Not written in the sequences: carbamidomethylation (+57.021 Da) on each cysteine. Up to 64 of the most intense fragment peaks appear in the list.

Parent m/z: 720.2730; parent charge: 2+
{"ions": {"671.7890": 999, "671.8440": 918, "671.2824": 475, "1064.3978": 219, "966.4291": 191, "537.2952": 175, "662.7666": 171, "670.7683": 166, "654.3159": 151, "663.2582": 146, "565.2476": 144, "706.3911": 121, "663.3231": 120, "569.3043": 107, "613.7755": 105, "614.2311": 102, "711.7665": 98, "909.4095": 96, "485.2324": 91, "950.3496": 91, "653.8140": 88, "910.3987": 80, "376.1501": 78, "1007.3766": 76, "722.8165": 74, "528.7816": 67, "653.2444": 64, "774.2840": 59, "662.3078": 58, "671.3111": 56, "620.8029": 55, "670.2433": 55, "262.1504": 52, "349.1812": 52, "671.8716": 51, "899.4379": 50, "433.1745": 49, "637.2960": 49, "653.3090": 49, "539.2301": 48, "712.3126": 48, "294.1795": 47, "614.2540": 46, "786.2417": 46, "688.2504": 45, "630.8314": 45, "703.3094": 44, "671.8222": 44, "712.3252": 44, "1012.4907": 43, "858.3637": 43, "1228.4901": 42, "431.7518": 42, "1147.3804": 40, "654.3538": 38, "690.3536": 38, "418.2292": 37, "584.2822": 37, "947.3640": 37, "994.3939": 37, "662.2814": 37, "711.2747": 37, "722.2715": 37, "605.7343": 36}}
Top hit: DPYGGS(+79.97)EGTFSSR, confident
Elemental formula: C57H83N16O26P | Theoretical neutral mass: 1438.5402 Da | Error: -6.1 ppm | Share of listed intensity explained: 34% | Cleavages seen: 8 of 12 | Protein match: MARVEL domain-containing protein 2 (MARVELD2, Q8N4S9) | Taxon: Homo sapiens | Neutral mass: 1438.531 Da | Order not fixed by the main ion series: S6-E7, G8-F10, S12-R13
Annotation: precursor-H3PO4++ 671.2824, y10 1064.3978, y10-H3PO4 966.4291, y12++ 662.7666, y6 654.3159, y11-H3PO4++ 565.2476, y12-H3PO4++ 613.7755, y11++ 614.2311, precursor-NH3++ 711.7665, y9-H3PO4 909.4095, y8 950.3496, b3 376.1501, y9 1007.3766, y2 262.1504, y3 349.1812, b4 433.1745, y6-NH3 637.2960, b7 786.2417, b7-H3PO4 688.2504, precursor-H2O++ 711.2747, y11-NH3++ 605.7343

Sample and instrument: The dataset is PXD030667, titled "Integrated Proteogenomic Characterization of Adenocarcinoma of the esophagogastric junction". This sample is of Homo sapiens origin. The proteins were cleaved with trypsin. The measurements were made on autoflex.